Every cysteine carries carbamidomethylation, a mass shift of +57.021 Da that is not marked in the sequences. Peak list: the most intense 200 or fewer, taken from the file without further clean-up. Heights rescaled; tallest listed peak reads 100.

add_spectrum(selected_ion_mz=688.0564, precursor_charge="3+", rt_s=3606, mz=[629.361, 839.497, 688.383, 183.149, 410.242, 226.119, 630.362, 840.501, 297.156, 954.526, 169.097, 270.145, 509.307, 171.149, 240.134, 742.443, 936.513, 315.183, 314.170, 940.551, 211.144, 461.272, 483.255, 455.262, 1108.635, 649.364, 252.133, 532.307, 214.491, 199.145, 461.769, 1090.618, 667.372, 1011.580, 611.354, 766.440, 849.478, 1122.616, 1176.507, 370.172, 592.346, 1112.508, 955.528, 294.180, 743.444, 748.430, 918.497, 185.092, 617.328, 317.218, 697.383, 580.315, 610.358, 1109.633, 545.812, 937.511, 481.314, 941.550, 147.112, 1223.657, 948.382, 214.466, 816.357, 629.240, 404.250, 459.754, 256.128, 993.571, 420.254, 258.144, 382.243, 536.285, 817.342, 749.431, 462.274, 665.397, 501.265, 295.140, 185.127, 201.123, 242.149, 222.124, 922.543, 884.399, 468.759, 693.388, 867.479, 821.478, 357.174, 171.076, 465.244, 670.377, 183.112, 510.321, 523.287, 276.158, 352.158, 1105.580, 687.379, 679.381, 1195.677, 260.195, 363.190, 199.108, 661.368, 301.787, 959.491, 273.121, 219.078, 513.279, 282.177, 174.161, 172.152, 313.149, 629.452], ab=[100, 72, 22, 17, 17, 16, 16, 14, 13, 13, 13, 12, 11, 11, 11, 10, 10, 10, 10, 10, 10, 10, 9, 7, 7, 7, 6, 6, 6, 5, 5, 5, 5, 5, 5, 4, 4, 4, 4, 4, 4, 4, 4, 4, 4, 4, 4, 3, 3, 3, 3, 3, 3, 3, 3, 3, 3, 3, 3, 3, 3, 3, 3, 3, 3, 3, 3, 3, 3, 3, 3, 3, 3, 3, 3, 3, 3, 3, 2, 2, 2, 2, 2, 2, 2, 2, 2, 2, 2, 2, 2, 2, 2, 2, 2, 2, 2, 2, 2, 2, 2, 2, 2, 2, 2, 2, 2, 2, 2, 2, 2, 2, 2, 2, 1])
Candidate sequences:
- EKPQALVTSPATPLPAGSGIK (prob. 99%)
Elemental formula: C92H156N24O29 | Error: +0.2 ppm | Intensity explained: 78% | Backbone bonds with an ion: 17 of 20 | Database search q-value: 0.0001 | Source protein: Craniofacial development protein 1 (Cfdp1, O88271) | Species: Mus musculus | Measured neutral mass: 2061.147 Da
Identified fragments:
- y1, 147.112
- y2, 260.195
- y3, 317.218
- y4, 404.250
- y5, 461.272
- y6, 532.307
- y7, 629.361
- y7++, 315.183
- y8, 742.443
- y9, 839.497
- y9++, 420.254
- y10, 940.551
- y11, 1011.580
- y12, 1108.635
- y13, 1195.677
- b2, 258.144
- b4, 483.255
- b6, 667.372
- b7, 766.440
- b8, 867.479
- b9, 954.526
- b11, 1122.616
- b12, 1223.657
- y7-H2O, 611.354
- y9-H2O, 821.478
- y10-H2O, 922.543
- y11-H2O, 993.571
- y12-H2O, 1090.618
- y12-H2O++, 545.812
- b2-H2O, 240.134
- b3-H2O++, 169.097
- b4-H2O, 465.244
- b5-H2O, 536.285
- b6-H2O, 649.364
- b7-H2O, 748.430
- b8-H2O, 849.478
- b9-H2O, 936.513
- b9-H2O++, 468.759
- b11-NH3, 1105.580
- a4, 455.262
- int(VT-H2O), 183.112
- int(PL-CO), 183.149
- int(SP), 185.092
- int(AL), 185.127
- int(TP), 199.108
- int(VT), 201.123
- int(PL), 211.144
- int(PQ), 226.119
- int(PAT-H2O), 252.133
- int(SPA), 256.128
- int(PAT), 270.145
- int(AGSG), 273.121
- int(PQA), 297.156
- int(PAGS), 313.149
- int(TSPA), 357.174
- int(PAGSG), 370.172
- int(PQAL), 410.242
- int(PQALV), 509.307
- int(PLPAGS), 523.287
- int(PQALVT), 610.358
- y5 iso1, 462.274
- y7 iso1, 630.362
- y8 iso1, 743.444
- b7-H2O iso1, 749.431
- y9 iso1, 840.501
- b9-H2O iso1, 937.511
- y10 iso1, 941.550
- b9 iso1, 955.528
- y12 iso1, 1109.633

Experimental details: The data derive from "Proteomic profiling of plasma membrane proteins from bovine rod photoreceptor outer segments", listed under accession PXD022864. Species listed for the study: Bos taurus and Mus musculus. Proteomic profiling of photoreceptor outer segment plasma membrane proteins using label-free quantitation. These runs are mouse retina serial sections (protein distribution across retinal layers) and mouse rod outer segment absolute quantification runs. Recorded for this sample: material: retina serial section; section number: 6. Proteins were subjected to digestion with trypsin. MS/MS on Q Exactive HF, fragmentation by HCD.